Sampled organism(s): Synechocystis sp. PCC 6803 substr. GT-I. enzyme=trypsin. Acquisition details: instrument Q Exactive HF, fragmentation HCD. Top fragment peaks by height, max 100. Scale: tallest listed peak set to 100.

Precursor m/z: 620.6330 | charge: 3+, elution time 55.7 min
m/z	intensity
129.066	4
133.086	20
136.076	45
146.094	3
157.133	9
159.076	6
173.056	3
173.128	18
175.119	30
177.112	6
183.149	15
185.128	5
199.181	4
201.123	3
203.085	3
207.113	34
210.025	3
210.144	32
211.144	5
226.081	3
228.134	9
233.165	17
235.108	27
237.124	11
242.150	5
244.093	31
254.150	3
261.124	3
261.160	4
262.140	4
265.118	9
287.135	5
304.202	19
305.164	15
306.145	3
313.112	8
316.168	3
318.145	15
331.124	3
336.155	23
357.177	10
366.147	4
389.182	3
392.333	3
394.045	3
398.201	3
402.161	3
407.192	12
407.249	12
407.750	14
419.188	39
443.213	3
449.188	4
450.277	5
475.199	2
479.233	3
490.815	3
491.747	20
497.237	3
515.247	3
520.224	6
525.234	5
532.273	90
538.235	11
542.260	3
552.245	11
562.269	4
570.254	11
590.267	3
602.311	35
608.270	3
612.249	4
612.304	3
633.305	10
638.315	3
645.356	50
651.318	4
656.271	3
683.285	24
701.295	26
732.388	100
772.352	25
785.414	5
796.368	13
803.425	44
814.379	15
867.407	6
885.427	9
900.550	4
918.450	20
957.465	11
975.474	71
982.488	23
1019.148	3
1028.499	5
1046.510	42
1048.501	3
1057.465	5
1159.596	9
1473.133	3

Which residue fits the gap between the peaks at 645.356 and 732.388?
Gap: 87.032 | Match: serine (S) | Residue mass: 87.032

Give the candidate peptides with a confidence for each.
  YATYAMLAGDASILDER	95%

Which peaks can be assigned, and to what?
129.066 (internal AG), 136.076 (Y immonium), 157.133 (internal LA-CO), 159.076 (internal AS), 173.056 (internal GD), 173.128 (internal SI-CO), 175.119 (y1), 185.128 (internal LA), 201.123 (internal SI), 203.085 (internal AM), 207.113 (a2), 235.108 (b2), 237.124 (internal TY-CO), 242.150 (internal LAG), 244.093 (internal AGD), 265.118 (internal TY), 287.135 (y2-NH3), 316.168 (internal AML), 318.145 (b3-H2O), 331.124 (internal GDAS), 336.155 (b3), 357.177 (internal LAGD), 366.147 (internal YAM), 402.161 (y3-NH3), 407.192 (internal ATYA), 419.188 (y3), 479.233 (y9-H2O++), 515.247 (y4-NH3), 532.273 (y4), 542.260 (a5), 552.245 (b5-H2O), 570.254 (b5), 645.356 (y5), 683.285 (b6-H2O), 701.295 (b6), 732.388 (y6), 785.414 (y7-H2O), 796.368 (b7-H2O), 803.425 (y7), 814.379 (b7), 867.407 (b8-H2O), 918.450 (y8), 957.465 (y9-H2O), 975.474 (y9), 1028.499 (y10-H2O), 1046.510 (y10), 1057.465 (b10), 1159.596 (y11)

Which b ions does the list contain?
b2, b3, b5, b6, b7 and b10.

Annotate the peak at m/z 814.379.
m/z 814.379 is labelled b7, which refers to the first 7 residues (YATYAML), charge 1+.

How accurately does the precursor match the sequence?
Against the calculated m/z of 620.6330, the error is 0.0 ppm.

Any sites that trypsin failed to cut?
Zero.